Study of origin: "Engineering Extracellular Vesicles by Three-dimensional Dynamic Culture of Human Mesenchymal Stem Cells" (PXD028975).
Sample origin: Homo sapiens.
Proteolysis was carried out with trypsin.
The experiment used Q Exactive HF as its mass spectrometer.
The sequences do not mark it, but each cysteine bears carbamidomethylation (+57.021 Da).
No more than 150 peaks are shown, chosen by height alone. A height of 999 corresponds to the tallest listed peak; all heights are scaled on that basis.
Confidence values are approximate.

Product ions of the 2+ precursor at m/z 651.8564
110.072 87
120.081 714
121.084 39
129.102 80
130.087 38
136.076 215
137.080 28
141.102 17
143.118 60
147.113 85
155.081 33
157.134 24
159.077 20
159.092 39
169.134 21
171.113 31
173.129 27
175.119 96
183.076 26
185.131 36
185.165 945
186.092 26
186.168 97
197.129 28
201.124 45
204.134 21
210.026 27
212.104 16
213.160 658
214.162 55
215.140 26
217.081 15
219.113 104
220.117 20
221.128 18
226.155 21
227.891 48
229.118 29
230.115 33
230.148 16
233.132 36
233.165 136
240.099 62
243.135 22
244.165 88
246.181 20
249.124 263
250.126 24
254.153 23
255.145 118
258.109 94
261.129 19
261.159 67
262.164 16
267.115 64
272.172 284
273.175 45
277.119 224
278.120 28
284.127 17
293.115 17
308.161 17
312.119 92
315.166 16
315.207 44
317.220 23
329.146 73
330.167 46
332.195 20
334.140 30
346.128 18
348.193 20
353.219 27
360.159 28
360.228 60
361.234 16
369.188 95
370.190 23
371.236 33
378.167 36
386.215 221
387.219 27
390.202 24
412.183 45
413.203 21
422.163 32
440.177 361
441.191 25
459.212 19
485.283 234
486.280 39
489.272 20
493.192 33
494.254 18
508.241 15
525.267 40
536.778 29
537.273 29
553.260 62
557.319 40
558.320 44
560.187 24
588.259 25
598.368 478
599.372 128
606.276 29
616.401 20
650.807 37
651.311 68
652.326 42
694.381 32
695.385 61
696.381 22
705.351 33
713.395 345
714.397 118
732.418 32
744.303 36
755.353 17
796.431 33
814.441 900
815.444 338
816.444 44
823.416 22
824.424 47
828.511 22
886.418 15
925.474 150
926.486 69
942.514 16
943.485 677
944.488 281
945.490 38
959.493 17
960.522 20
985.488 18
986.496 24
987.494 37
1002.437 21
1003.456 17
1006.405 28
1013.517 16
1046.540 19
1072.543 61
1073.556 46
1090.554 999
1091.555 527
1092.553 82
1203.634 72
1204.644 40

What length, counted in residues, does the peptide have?
Length: 11 residues.

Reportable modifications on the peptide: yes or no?
Modifications to report: none.

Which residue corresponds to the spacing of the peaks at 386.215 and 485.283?
Observed difference: 99.068. Matching residue: valine (V). Residue mass: 99.068.

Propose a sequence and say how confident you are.
VLFETDLVNPR (99%)

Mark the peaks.
175.119: y1
272.172: y2
386.215: y3
485.283: y4
598.368: y5
713.395: y6
814.441: y7
943.485: y8
1090.554: y9
1203.634: y10
213.160: b2
360.228: b3
489.272: b4
705.351: b6
255.145: y2-NH3
369.188: y3-NH3
695.385: y6-H2O
348.193: y6-H2O^2+
796.431: y7-H2O
925.474: y8-H2O
1072.543: y9-H2O
536.778: y9-H2O^2+
537.273: y9-NH3^2+
185.165: a2
201.124: internal-DL-CO
212.104: internal-NP
217.081: internal-TD
229.118: internal-DL
233.165: internal-LF-CO
249.124: internal-FE-CO
261.159: internal-LF
277.119: internal-FE
330.167: internal-TDL
346.128: internal-ETD
378.167: internal-FET
390.202: internal-LFE
459.212: internal-ETDL
493.192: internal-FETD
120.081: imm. F
121.084: imm. F iso1
186.168: a2 iso1
214.162: b2 iso1
250.126: internal-FE-CO iso1
262.164: internal-LF iso1
273.175: y2 iso1
278.120: internal-FE iso1
361.234: b3 iso1
370.190: y3-NH3 iso1
387.219: y3 iso1
599.372: y5 iso1
714.397: y6 iso1
815.444: y7 iso1
816.444: y7 iso2
944.488: y8 iso1
945.490: y8 iso2
1091.555: y9 iso1
1092.553: y9 iso2
1204.644: y10 iso1

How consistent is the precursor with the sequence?
Compared with the calculated m/z (651.8563), the error amounts to +0.2 ppm.